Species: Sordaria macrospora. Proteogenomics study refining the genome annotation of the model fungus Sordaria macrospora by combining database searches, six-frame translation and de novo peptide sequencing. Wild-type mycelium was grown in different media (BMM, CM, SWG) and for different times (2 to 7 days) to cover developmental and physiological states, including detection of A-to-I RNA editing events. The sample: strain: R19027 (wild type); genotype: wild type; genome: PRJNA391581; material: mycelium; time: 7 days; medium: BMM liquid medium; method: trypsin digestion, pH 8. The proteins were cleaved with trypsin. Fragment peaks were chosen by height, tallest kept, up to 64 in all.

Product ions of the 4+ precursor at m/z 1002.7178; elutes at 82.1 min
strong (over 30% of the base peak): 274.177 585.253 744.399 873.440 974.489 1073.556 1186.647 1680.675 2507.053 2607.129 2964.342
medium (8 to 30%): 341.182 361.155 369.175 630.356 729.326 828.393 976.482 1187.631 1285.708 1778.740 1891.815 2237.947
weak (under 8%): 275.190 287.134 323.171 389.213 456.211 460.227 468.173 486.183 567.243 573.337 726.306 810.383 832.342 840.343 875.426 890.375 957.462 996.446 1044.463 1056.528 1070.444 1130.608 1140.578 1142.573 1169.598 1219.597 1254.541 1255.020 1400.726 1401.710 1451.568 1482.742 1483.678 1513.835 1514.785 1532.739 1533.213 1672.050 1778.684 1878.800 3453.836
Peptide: TDPN[Deamidated]GVSC[Carbamidomethyl]IVPMC[Carbamidomethyl]THVDQTEHDLDVIVTENGLADVR, probability 85%
Modified residues: deamidation on N4, carbamidomethylation on C8 and carbamidomethylation on C13
Formula: C166H267N47O62S3
Matched intensity: 56%
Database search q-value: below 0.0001
Taxon: Sordaria macrospora
Measured neutral mass: 4006.842 Da
Assignments:
361.155 int(SC[Carbamidomethyl]I)
369.175 int(PN[Deamidated]GV)
389.213 y3
456.211 int(PN[Deamidated]GVS)
468.173 b5-H2O
486.183 b5
567.243 b6-H2O
573.337 y5
585.253 b6
630.356 y6
726.306 int(PMC[Carbamidomethyl]THV)
744.399 y7
832.342 b22+++
873.440 y8
957.462 y9-NH3
974.489 y9
1044.463 b10
1056.528 y10-NH3
1073.556 y10
1186.647 y11
1254.541 b12-H2O
1285.708 y12
1400.726 y13
1513.835 y14
2964.342 y26